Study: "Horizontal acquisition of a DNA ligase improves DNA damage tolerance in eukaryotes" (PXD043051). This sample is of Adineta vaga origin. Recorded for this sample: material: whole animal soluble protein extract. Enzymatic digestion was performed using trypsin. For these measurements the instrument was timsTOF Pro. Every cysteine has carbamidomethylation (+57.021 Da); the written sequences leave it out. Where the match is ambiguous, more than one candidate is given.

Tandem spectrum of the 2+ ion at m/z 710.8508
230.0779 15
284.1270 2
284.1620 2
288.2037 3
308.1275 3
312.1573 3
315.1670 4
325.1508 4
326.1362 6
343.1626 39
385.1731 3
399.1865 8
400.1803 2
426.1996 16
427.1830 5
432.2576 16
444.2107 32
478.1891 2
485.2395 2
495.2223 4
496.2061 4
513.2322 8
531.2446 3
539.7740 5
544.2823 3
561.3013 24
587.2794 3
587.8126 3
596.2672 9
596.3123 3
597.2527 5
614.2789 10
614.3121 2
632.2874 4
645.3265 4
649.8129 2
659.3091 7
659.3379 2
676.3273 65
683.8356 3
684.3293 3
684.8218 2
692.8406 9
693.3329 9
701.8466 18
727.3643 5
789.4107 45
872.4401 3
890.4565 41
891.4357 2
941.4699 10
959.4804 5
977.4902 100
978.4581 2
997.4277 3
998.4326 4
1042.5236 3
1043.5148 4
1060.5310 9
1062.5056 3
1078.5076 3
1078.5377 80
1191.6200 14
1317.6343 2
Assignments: 977.4902 (y9); 1078.5377 (y10); 676.3273 (y6); 789.4107 (y7); 890.4565 (y8); 343.1626 (b3); 444.2107 (b4); 561.3013 (y5); 701.8466 (precursor-H2O^2); 432.2576 (y4); 426.1996 (b4-H2O); 230.0779 (b2); 1191.6200 (y11); 614.2789 (b6-H2O); 1060.5310 (y10-H2O); 513.2322 (b5-H2O); 659.3091 (y6-NH3); 326.1362 (b3-NH3); 727.3643 (b7-H2O); 959.4804 (y9-H2O); 427.1830 (b4-NH3); 539.7740 (y10^2); 632.2874 (b6); 325.1508 (b3-H2O); 315.1670 (a3); 288.2037 (y2); 531.2446 (b5); 596.3123 (y11^2); 872.4401 (y8-H2O)
Peptide: NDLTSTIDEGSIR
How sure: very strong
Also possible: none
Theoretical neutral mass: 1419.6842 Da
Mass error: +2.0 ppm
Matched intensity: 82%
Backbone bonds with an ion: 9 of 12
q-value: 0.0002
Measured neutral mass: 1419.687 Da